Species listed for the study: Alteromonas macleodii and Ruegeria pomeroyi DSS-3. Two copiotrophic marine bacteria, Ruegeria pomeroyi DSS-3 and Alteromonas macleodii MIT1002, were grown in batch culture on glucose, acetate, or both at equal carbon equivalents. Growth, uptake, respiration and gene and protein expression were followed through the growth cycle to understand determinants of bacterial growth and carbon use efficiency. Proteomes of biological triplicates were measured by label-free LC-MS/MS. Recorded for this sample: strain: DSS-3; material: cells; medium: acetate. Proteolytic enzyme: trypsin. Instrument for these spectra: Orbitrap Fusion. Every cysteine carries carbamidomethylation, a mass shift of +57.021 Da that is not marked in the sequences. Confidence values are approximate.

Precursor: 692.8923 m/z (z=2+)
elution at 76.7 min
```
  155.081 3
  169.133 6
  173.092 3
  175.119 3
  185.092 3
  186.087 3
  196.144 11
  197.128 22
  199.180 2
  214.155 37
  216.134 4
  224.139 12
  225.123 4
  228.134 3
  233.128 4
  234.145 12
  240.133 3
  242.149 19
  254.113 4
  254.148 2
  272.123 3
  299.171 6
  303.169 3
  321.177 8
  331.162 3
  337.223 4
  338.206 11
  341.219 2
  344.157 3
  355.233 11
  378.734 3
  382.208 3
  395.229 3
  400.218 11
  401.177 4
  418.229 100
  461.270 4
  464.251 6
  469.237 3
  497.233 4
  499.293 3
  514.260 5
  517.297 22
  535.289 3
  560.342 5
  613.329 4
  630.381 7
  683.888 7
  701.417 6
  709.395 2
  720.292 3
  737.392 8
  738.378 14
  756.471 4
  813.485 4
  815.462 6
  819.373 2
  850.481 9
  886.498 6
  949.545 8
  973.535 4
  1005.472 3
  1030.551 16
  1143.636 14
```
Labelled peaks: 234.145 y2 +SK, 321.177 y3 +S, 418.229 y4 +P, 517.297 y5 +V, 630.381 y6 +I, 701.417 y7 +A, 815.462 y8 +N, 886.498 y9 +A, 973.535 y10 +S, 1030.551 y11 +G, 1143.636 y12 +L, 242.149 b2 +QL, 355.233 b3 +L, 216.134 y2-H2O, 303.169 y3-H2O, 400.218 y4-H2O, 224.139 b2-H2O, 225.123 b2-NH3, 337.223 b3-H2O, 338.206 b3-NH3, 395.229 b4-NH3, 737.392 b8-H2O, 738.378 b8-NH3, 850.481 b9-H2O, 949.545 b10-H2O, 214.155 a2, 683.888 prec-H2O²⁺, 169.133 internal-VP-CO, 185.092 internal-PS, 186.087 internal-AN, 197.128 internal-VP, 254.113 internal-PSS-H2O, 272.123 internal-PSS, 299.171 internal-NAI, 344.157 internal-SANA
Leading candidate: QLLGSANAIVPSSK (confidence 0.99)
Modifications: none
Explained intensity: 80%
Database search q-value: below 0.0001
Protein: Amino acid synthesis family protein (SPO0827, Q5LV75)
Stretches of unproven order: Q1-L2, S13-K14
Likely also present: VGPYTAGKDVDYGPVVTAAAK (3+), giving 254.148 b3, 461.270 y5, 560.342 y6, 813.485 y9